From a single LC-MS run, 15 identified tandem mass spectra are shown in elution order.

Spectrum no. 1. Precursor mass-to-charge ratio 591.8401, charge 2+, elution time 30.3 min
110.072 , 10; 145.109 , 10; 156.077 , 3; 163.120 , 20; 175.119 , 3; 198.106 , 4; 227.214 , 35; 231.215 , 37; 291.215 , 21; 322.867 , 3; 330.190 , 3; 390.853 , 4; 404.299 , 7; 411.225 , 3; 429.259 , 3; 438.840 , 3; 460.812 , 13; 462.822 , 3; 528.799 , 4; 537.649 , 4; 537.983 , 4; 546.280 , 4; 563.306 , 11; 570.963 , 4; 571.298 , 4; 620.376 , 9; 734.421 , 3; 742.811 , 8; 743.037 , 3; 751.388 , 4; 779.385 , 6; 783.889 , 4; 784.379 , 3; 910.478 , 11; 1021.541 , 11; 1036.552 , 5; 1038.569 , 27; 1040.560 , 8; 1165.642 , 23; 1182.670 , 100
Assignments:
- whole tag, 145.11
- y1, 291.22
- y2, 404.30
- b3-NH3, 546.28
- b3, 563.31
- y4, 620.38
- a5, 751.39
- b5, 779.39
- prec, 1182.67
Candidates:
1. [iTRAQ4plex]-RFDSELK[iTRAQ4plex] [high]
PTMs: an iTRAQ 4-plex tag on the N-terminus and an iTRAQ 4-plex tag on K7; Precursor error: +0.7 ppm; Source protein: ATP synthase subunit delta (atpH, Q5F4Z3); Position in protein: 132-138; Precursor neutral mass: 1181.666 Da

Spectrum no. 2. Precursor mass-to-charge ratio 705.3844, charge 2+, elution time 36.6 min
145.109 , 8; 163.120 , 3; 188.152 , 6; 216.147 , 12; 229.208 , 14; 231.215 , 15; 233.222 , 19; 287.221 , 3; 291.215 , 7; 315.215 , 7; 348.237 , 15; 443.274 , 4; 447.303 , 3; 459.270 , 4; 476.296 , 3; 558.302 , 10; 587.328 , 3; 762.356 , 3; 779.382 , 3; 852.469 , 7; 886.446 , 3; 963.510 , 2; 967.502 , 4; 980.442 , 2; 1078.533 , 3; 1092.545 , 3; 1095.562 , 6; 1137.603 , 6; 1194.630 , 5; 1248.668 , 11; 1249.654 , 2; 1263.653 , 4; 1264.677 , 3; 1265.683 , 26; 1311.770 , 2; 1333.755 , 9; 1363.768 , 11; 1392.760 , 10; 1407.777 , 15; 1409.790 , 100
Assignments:
- whole tag, 145.11
- a1, 188.15
- b1, 216.15
- a2, 287.22
- y1, 291.22
- b2, 315.22
- y2, 348.24
- b3, 443.27
- y3-NH3, 459.27
- y3, 476.30
- b4, 558.30
- y4-NH3, 587.33
- y6, 852.47
- y7, 967.50
- y8-NH3, 1078.53
- y8, 1095.56
- y9, 1194.63
Candidates:
1. [iTRAQ4plex]-AVQDFTQQGK[iTRAQ4plex] [very high]
PTMs: an iTRAQ 4-plex tag on the N-terminus and an iTRAQ 4-plex tag on K10; Precursor error: -0.8 ppm; Source protein: Asparaginase (ansA, A0A1D3FE09); Position in protein: 255-264; Precursor neutral mass: 1408.754 Da

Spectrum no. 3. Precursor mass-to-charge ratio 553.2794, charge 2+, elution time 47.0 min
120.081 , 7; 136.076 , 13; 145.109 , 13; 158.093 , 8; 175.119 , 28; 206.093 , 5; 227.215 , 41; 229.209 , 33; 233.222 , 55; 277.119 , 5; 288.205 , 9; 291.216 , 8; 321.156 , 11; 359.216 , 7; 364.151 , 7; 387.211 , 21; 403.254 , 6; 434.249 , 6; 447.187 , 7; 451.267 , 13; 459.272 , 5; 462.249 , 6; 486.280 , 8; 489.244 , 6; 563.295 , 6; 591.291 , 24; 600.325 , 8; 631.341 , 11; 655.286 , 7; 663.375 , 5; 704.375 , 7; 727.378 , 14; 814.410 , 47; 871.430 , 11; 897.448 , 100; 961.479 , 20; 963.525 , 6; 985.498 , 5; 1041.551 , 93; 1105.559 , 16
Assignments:
- F immonium, 120.08
- Y immonium, 136.08
- whole tag, 145.11
- y1-NH3, 158.09
- y1, 175.12
- y2-NH3, 321.16
- int. SFE, 364.15
- y3, 451.27
- b3-CH4SO, 462.25
- b4-CH4SO, 591.29
- b4, 655.29
- b5-CH4SO, 704.38
- y5, 727.38
- y6, 814.41
Candidates:
1. [iTRAQ4plex]-M[Oxidation]SFEIYR [very high]
PTMs: an iTRAQ 4-plex tag on the N-terminus and oxidation on M1; Precursor error: +4.2 ppm; Precursor neutral mass: 1104.544 Da

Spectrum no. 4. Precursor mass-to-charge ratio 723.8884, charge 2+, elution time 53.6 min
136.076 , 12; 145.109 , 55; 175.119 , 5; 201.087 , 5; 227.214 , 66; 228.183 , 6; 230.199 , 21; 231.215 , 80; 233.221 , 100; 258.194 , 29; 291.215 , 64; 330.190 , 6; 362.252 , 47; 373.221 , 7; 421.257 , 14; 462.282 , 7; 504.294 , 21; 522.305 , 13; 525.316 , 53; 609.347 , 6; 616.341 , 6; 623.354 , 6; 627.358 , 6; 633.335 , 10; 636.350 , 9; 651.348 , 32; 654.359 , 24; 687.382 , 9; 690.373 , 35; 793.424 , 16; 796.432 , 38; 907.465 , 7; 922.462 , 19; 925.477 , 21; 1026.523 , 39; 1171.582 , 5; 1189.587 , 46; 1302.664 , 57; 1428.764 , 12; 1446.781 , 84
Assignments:
- Y immonium, 136.08
- whole tag, 145.11
- int. EA, 201.09
- a1, 230.20
- b1, 258.19
- y1, 291.22
- y2, 362.25
- b2, 421.26
- b3-H2O, 504.29
- b3, 522.31
- y3, 525.32
- a4, 623.35
- b4-H2O, 633.34
- y4-H2O, 636.35
- b4, 651.35
- y4, 654.36
- b6, 793.42
- y6, 796.43
- y7-H2O, 907.47
- b7, 922.46
- y7, 925.48
- y8, 1026.52
- y9-H2O, 1171.58
- y9, 1189.59
- prec, 1446.78
Candidates:
1. [iTRAQ4plex]-LYTEAAEYAK[iTRAQ4plex] [very high]
PTMs: an iTRAQ 4-plex tag on the N-terminus and an iTRAQ 4-plex tag on K10; Precursor error: -1.6 ppm; Precursor neutral mass: 1445.762 Da

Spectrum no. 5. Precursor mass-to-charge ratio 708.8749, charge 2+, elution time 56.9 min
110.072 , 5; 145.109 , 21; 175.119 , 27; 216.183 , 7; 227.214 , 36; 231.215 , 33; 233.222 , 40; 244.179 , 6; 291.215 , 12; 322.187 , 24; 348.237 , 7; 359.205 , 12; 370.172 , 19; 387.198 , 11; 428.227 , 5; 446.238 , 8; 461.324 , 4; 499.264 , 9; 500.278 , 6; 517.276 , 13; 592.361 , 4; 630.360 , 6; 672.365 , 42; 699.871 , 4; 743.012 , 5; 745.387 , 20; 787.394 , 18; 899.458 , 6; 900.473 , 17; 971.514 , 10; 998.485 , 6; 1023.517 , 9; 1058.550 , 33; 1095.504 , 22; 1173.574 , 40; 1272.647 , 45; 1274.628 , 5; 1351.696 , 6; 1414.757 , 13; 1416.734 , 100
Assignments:
- whole tag, 145.11
- y1, 175.12
- a1, 216.18
- b1, 244.18
- b2, 359.21
- y3-NH3, 370.17
- y3, 387.20
- b3-H2O, 428.23
- b3, 446.24
- b4-H2O, 499.26
- y4, 500.28
- b4, 517.28
- b5, 630.36
- y6, 672.37
- prec-H2O++, 699.87
- b6, 745.39
- y7, 787.39
- b8-H2O, 899.46
- y8, 900.47
- y9, 971.51
- y10, 1058.55
- y11, 1173.57
Candidates:
1. [iTRAQ4plex]-VDSALDATLPDR [very high]
PTMs: an iTRAQ 4-plex tag on the N-terminus; Precursor error: -1.8 ppm; Source protein: Transaldolase (tal, Q5F6E9); Position in protein: 205-216; Precursor neutral mass: 1415.735 Da

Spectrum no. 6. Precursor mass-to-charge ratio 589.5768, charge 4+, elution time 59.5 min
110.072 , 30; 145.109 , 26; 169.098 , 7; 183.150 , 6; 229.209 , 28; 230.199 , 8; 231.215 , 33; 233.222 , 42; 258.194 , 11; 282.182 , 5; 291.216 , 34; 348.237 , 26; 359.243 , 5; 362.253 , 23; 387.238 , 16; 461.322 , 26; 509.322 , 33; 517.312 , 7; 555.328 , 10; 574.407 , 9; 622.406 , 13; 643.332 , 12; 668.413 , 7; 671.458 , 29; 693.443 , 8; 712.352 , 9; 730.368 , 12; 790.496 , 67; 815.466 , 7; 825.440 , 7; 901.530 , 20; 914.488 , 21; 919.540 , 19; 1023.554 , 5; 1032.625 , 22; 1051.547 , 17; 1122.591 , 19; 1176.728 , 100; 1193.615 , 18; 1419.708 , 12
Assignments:
- H immonium, 110.07
- whole tag, 145.11
- y1, 291.22
- y2, 348.24
- y3, 461.32
- y4, 574.41
- b4, 643.33
- y5, 671.46
- b5-H2O, 712.35
- b5, 730.37
- b6-H2O, 825.44
- b7, 914.49
- y7-NH3, 919.54
- a8, 1023.55
- b8, 1051.55
- b9, 1122.59
- b10, 1193.62
- b12, 1419.71
Candidates:
1. [iTRAQ4plex]-VHFDSLAHAAPEHQPLLGK[iTRAQ4plex] [very high]
PTMs: an iTRAQ 4-plex tag on the N-terminus and an iTRAQ 4-plex tag on K19; Precursor error: +1.8 ppm; Source protein: Protein HitA (hitA, O07817); Position in protein: 45-63; Precursor neutral mass: 2354.278 Da

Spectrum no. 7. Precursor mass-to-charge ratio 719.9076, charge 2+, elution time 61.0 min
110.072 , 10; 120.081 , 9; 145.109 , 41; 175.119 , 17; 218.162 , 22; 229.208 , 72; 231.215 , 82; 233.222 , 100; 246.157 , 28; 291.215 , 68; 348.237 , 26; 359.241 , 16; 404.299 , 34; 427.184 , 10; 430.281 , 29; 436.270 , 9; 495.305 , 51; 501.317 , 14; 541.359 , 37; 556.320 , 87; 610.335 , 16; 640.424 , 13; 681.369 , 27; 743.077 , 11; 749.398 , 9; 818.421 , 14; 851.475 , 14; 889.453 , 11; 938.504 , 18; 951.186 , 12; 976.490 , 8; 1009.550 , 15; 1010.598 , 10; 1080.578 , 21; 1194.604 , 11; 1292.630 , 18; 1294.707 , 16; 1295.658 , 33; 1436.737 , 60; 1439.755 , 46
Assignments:
- F immonium, 120.08
- whole tag, 145.11
- a1, 218.16
- b1, 246.16
- y1, 291.22
- y2, 348.24
- b2, 359.24
- b3, 430.28
- y3, 495.31
- b4, 501.32
- y4, 610.34
- y5, 681.37
- y7, 851.48
- y8, 938.50
- y9, 1009.55
- y10, 1080.58
Candidates:
1. [iTRAQ4plex]-TLAASGIADFGK[iTRAQ4plex] [very high]
PTMs: an iTRAQ 4-plex tag on the N-terminus and an iTRAQ 4-plex tag on K12; Precursor error: -4.5 ppm; Source protein: Enoyl-[acyl-carrier-protein] reductase [NADH] (fabI, A0A1D3INF0); Position in protein: 195-206; Precursor neutral mass: 1437.801 Da

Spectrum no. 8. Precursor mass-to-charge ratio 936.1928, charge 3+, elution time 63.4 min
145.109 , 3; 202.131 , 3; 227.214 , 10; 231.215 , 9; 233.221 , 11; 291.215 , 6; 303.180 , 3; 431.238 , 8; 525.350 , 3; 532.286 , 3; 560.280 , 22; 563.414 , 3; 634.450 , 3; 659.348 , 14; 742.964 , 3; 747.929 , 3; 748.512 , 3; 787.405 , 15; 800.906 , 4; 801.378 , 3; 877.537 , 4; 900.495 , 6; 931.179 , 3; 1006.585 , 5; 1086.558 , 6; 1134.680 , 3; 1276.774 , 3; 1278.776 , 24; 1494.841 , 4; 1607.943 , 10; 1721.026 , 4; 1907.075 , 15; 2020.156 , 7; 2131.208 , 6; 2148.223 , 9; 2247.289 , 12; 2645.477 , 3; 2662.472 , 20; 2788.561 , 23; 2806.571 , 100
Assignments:
- whole tag, 145.11
- b1, 202.13
- y1, 291.22
- b2, 303.18
- b3, 431.24
- a4, 532.29
- b4, 560.28
- y2, 563.41
- y3, 634.45
- b5, 659.35
- y9++, 747.93
- b6, 787.41
- y5, 877.54
- b7, 900.50
- y6, 1006.59
- b9, 1086.56
- y7, 1278.78
- y9, 1494.84
- y10, 1607.94
- y11, 1721.03
- y13, 1907.08
- y14, 2020.16
- y15-NH3, 2131.21
- y15, 2148.22
- y16, 2247.29
- prec, 2806.57
Candidates:
1. [iTRAQ4plex]-GTQEVQLGEILTDK[iTRAQ4plex]EENAK[iTRAQ4plex]K[iTRAQ4plex] [very high]
PTMs: an iTRAQ 4-plex tag on the N-terminus, an iTRAQ 4-plex tag on K14, an iTRAQ 4-plex tag on K19 and an iTRAQ 4-plex tag on K20; Precursor error: -0.2 ppm; Source protein: peptidylprolyl isomerase (cbf2, A0A1D3HIX3); Position in protein: 151-170; Precursor neutral mass: 2805.557 Da

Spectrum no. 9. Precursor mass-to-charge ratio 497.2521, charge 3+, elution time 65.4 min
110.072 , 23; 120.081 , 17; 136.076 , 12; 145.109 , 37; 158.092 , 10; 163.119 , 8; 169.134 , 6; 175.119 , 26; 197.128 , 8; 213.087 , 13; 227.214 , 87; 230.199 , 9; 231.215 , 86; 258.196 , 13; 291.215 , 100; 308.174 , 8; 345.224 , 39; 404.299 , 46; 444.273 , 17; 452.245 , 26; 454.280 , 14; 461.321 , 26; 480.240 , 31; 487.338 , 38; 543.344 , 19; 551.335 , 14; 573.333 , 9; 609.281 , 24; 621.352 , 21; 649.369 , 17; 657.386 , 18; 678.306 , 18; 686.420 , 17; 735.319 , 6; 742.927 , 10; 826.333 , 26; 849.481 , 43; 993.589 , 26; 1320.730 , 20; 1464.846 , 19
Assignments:
- F immonium, 120.08
- whole tag, 145.11
- y1, 291.22
- y2, 404.30
- a3, 452.25
- b3, 480.24
- y3-CH4SO, 487.34
- y3, 551.34
- b4, 609.28
- b6, 826.33
Candidates:
1. [iTRAQ4plex]-MGFEC[Carbamidomethyl]GLM[Oxidation]LK[iTRAQ4plex] [very high]
PTMs: an iTRAQ 4-plex tag on the N-terminus, carbamidomethylation on C5, oxidation on M8 and an iTRAQ 4-plex tag on K10; Precursor error: -2.5 ppm; Source protein: Translation initiation factor IF-2 (infB, Q5F797); Position in protein: 911-920; Precursor neutral mass: 1488.734 Da
Likely co-fragmented peptide: [iTRAQ4plex]-LWVNPDC[Carbamidomethyl]GLK[iTRAQ4plex]/3 at m/z 497.28, with b2 444.27, y3 461.32, b3 543.34, y4 621.35, b4 657.39

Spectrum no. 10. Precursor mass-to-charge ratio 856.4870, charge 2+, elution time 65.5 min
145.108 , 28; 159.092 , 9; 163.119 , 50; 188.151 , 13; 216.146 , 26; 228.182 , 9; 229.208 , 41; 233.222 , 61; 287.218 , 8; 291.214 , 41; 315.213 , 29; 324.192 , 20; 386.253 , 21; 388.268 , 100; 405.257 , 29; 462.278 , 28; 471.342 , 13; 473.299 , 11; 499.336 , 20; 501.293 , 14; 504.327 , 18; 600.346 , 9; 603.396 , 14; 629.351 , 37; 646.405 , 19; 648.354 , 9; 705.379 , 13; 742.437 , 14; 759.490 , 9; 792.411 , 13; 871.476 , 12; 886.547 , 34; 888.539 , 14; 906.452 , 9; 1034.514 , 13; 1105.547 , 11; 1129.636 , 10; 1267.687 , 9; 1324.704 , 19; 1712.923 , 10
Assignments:
- whole tag, 145.11
- y1, 291.21
- b3, 386.25
- y2, 388.27
- a4, 471.34
- b4, 499.34
- y4, 600.35
- b5, 646.41
- b6, 759.49
- b7, 888.54
- b11, 1324.70
Candidates:
1. [iTRAQ4plex]-LAGLFLESHPDPK[iTRAQ4plex] [very high]
PTMs: an iTRAQ 4-plex tag on the N-terminus and an iTRAQ 4-plex tag on K13; Precursor error: +2.7 ppm; Source protein: 2-dehydro-3-deoxyphosphooctonate aldolase (kdsA, Q5F8Z0); Position in protein: 230-242; Precursor neutral mass: 1710.959 Da

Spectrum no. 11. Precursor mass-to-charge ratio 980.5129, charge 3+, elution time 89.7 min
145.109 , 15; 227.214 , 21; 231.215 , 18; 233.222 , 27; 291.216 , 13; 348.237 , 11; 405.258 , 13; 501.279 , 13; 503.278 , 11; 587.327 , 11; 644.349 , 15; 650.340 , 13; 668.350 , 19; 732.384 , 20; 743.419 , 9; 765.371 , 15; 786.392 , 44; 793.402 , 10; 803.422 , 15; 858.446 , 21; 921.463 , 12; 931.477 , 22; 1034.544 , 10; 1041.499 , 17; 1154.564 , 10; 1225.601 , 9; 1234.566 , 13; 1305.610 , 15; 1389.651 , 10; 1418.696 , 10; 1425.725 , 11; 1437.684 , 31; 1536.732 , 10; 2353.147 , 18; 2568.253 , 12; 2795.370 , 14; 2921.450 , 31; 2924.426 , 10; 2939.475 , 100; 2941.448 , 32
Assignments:
- whole tag, 145.11
- y1, 291.22
- y2, 348.24
- b5-H2O, 650.34
- b5, 668.35
- y6, 765.37
- b8-H2O, 931.48
- y9, 1154.56
- y10, 1225.60
Candidates:
1. [iTRAQ4plex]-HGESLPPSPGIGSLQLALFEGC[Carbamidomethyl]AEGK[iTRAQ4plex] [high]
PTMs: an iTRAQ 4-plex tag on the N-terminus, carbamidomethylation on C22 and an iTRAQ 4-plex tag on K26; Precursor error: +2.3 ppm; Source protein: Lysine--tRNA ligase (lysS, Q5F6U2); Position in protein: 357-382; Precursor neutral mass: 2938.517 Da

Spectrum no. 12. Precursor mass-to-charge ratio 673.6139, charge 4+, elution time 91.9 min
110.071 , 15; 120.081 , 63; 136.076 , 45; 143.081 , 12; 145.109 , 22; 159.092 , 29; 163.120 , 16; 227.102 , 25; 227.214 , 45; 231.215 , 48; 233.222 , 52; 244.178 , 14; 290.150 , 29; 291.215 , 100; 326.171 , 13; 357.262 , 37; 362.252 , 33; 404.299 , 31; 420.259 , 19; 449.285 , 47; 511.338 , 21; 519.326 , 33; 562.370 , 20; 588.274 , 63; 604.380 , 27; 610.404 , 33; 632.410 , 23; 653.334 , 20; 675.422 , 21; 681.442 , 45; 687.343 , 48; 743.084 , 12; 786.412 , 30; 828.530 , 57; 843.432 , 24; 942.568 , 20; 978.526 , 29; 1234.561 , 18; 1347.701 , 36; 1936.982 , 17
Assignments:
- Y immonium, 136.08
- whole tag, 145.11
- W immonium, 159.09
- b1, 244.18
- y1, 291.22
- int. PEV, 326.17
- b2, 357.26
- y2, 362.25
- y3, 449.29
- b4, 511.34
- y4, 562.37
- b5, 610.40
- b6, 681.44
- y8, 978.53
Candidates:
1. [iTRAQ4plex]-VIPGVAYTSPEVAWVGETELSAK[iTRAQ4plex] [high]
PTMs: an iTRAQ 4-plex tag on the N-terminus and an iTRAQ 4-plex tag on K23; Precursor error: -5.4 ppm; Precursor neutral mass: 2690.426 Da

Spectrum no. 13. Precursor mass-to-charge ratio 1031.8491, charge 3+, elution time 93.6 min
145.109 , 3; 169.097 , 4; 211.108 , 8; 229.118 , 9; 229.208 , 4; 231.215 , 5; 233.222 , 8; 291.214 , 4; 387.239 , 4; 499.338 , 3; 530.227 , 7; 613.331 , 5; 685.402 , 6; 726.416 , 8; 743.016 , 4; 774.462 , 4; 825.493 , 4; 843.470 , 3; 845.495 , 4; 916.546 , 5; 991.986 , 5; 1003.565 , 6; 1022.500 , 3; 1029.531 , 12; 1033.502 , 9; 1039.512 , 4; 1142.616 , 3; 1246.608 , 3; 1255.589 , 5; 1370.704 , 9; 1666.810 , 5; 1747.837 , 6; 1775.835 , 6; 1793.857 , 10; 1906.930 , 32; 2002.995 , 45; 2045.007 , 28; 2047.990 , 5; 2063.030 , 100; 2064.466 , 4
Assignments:
- whole tag, 145.11
- b4, 499.34
- y6, 685.40
- b6, 774.46
- y8, 843.47
- b7, 845.50
- b8, 916.55
- b9, 1003.57
- y10, 1029.53
- y11, 1142.62
- b18-NH3, 2047.99
Candidates:
1. [iTRAQ4plex]-LGIAFQAASPDFDETPM[Oxidation]LGESAPQTALR [high]
PTMs: an iTRAQ 4-plex tag on the N-terminus and oxidation on M17; Precursor error: +0.3 ppm; Source protein: 7-methyl-GTP pyrophosphatase (NGO_2175, Q5F4W9); Position in protein: 23-50; Precursor neutral mass: 3092.525 Da

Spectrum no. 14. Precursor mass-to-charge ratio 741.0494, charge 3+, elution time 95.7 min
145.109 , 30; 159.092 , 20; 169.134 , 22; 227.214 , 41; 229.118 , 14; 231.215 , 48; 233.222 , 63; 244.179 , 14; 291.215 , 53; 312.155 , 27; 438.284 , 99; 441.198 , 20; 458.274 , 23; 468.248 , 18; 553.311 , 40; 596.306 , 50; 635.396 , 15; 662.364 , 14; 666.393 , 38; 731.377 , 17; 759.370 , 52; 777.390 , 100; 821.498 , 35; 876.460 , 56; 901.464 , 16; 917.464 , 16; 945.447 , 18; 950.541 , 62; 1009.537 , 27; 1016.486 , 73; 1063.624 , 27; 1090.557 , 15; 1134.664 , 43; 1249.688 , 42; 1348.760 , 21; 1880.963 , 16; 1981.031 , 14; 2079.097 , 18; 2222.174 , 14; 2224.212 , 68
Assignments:
- whole tag, 145.11
- W immonium, 159.09
- y1, 291.22
- int. PVD, 312.16
- y2, 438.28
- int. PVDE, 441.20
- b2, 468.25
- y3, 553.31
- b3, 596.31
- y4, 666.39
- a4, 731.38
- b4, 759.37
- b5, 945.45
- y7, 1009.54
- b6, 1016.49
Candidates:
1. [iTRAQ4plex]-WHQYWAPVDEVIDFK[iTRAQ4plex] [very high]
PTMs: an iTRAQ 4-plex tag on the N-terminus and an iTRAQ 4-plex tag on K15; Precursor error: +0.7 ppm; Source protein: RNA pyrophosphohydrolase (rppH, Q5F753); Position in protein: 126-140; Precursor neutral mass: 2220.126 Da

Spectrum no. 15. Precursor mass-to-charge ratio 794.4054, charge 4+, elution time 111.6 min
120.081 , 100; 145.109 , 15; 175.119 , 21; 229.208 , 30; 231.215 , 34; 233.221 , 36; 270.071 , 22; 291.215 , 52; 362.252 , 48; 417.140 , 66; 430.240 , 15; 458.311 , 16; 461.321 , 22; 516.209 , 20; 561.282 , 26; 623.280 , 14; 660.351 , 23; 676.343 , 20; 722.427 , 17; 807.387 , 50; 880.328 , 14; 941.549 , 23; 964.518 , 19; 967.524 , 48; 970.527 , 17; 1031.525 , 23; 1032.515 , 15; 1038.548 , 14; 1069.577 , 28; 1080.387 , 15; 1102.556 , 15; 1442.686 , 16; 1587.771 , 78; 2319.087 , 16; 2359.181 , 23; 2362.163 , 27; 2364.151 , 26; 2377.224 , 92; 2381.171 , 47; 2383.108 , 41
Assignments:
- whole tag, 145.11
- y1, 175.12
- b3, 430.24
- b4, 561.28
- b5, 660.35
- b6, 807.39
- y9-CH4SO, 967.52
- y9, 1031.53
- y10, 1102.56
Candidates:
1. [iTRAQ4plex]-GVEMVM[Oxidation]PGENVTITVELIAPIAM[Oxidation]EEGLR [high]
PTMs: an iTRAQ 4-plex tag on the N-terminus, oxidation on M6 and oxidation on M23; Precursor error: -6.9 ppm; Precursor neutral mass: 3173.592 Da

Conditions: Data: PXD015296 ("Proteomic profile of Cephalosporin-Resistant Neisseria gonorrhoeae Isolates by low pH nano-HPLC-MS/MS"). The sample comes from Neisseria gonorrhoeae. Sample details: material: cells; medium: GC agar; time: 20 h growth; extract: whole-cell lysate, tryptic peptides; itraq channels: reference strain ATCC 49226 (114) and three cephalosporin-resistant clinical isolates (115, 116, 117). Proteins were cut into peptides with trypsin. These spectra were measured on Q Exactive.